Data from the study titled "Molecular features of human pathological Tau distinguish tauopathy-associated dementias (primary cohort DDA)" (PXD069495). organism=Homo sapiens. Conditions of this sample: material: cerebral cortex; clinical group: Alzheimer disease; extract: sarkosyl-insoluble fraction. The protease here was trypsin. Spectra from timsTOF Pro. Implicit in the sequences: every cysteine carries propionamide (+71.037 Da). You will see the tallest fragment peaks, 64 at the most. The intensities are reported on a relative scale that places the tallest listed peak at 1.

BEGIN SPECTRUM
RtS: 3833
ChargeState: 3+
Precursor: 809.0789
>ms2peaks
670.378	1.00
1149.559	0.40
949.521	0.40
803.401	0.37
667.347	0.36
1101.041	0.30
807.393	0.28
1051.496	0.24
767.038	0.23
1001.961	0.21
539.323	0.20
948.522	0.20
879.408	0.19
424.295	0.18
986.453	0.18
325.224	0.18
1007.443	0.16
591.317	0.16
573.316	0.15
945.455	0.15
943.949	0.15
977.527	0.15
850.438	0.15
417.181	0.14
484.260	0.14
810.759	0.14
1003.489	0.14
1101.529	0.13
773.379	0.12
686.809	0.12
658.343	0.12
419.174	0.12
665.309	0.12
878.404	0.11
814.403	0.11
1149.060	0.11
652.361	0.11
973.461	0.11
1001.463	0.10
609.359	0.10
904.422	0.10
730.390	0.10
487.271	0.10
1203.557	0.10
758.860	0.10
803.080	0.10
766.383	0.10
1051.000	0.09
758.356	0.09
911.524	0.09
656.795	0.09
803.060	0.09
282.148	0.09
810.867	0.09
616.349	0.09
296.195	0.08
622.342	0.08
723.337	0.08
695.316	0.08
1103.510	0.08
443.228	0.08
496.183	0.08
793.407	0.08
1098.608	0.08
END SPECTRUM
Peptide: KPVVDCVVSVPCFYTDAERR - 90%
Mods: only the fixed ones | Theoretical neutral mass: 2424.1930 Da | Precursor error: +9.0 ppm | Bonds covered: 5 of 19 | Stretches of unproven order: P2-V3, C6-V7, V8-R20
Peak assignments:
y13++	807.393
y15++	943.949
y16++	1001.463
y17++	1051.000
y19++	1149.060
b3	325.224
b4	424.295
b5	539.323
p-NH3+++	803.401
y16++ iso1	1001.961